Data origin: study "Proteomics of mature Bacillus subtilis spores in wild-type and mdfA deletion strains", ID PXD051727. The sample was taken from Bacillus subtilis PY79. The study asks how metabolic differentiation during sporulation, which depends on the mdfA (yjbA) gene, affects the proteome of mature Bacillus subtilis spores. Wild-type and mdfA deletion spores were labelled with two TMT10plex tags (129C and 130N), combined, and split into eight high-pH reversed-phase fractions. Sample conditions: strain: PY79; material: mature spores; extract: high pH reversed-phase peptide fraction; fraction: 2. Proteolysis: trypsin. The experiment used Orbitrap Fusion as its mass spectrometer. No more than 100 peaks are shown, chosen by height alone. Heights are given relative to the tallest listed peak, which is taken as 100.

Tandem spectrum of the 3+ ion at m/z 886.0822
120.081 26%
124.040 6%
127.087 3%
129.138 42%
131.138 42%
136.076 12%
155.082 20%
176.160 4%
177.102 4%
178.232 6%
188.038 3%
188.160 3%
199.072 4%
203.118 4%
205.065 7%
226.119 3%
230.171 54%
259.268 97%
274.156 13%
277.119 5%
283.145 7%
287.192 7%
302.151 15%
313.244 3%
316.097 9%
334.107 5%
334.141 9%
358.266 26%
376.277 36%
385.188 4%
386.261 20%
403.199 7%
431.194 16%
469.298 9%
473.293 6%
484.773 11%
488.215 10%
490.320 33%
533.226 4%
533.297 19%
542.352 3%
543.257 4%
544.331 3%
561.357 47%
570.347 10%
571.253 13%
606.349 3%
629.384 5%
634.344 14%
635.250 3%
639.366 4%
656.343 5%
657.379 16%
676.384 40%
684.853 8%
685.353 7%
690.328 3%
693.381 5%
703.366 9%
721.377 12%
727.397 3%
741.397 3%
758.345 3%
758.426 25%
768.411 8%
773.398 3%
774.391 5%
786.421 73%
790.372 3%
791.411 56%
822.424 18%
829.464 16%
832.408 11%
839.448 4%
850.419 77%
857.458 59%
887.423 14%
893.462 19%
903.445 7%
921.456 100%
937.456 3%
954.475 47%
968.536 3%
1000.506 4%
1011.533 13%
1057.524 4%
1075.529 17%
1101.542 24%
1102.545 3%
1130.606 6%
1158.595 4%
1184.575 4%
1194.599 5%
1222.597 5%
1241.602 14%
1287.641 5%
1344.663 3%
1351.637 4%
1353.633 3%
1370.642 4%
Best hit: [TMT6plex]-GVM[Oxidation]TSEAPGFEGM[Oxidation]FYDDANK[TMT6plex]
P(correct): 99%
Not ruled out: none found
PTMs: a TMT 6/10/11-plex tag on the N-terminus, oxidation on M3, oxidation on M13 and a TMT 6/10/11-plex tag on K20
Calculated mass: 2655.2239 Da
Error: +0.3 ppm
Cleavages seen: 17 of 19
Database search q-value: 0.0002
Residues whose order the peaks leave open: P8-G9, G12-M13
Peak assignments: 120.081: imm F, 127.087: internal PG-CO, 129.138: tag reporter, 131.138: tag reporter, 136.076: imm Y, 155.082: internal PG, 205.065: internal GM[Oxidation], 226.119: internal APG, 230.171: cleaved tag, 277.119: internal FE, 287.192: b1, 302.151: internal PGF, 316.097: internal EGM[Oxidation]-H2O, 334.107: internal EGM[Oxidation], 334.141: internal GFE, 358.266: a2, 376.277: y1, 386.261: b2, 431.194: internal PGFE, 469.298: b3-CH4SO, 473.293: y2-NH3, 488.215: internal PGFEG, 490.320: y2, 533.297: b3, 544.331: y3-NH3, 561.357: y3, 570.347: b4-CH4SO, 606.349: a4, 634.344: b4, 635.250: internal PGFEGM[Oxidation], 657.379: b5-CH4SO, 676.384: y4, 693.381: a5, 703.366: b5-H2O, 721.377: b5, 773.398: y5-H2O, 774.391: y5-NH3, 786.421: b6-CH4SO, 791.411: y5, 822.424: a6, 832.408: b6-H2O, 850.419: b6, 857.458: b7-CH4SO, 893.462: a7, 903.445: b7-H2O, 921.456: b7, 937.456: y6-NH3, 954.475: y6, 1000.506: b8-H2O, 1011.533: b9-CH4SO, 1057.524: b9-H2O, 1075.529: b9, 1101.542: y7, 1102.545: y7 M+1, 1158.595: b10-CH4SO, 1184.575: y8-CH4SO, 1194.599: a10, 1222.597: b10, 1241.602: y9-CH4SO, 1287.641: b11-CH4SO, 1344.663: b12-CH4SO, 1351.637: b11, 1370.642: y10-CH4SO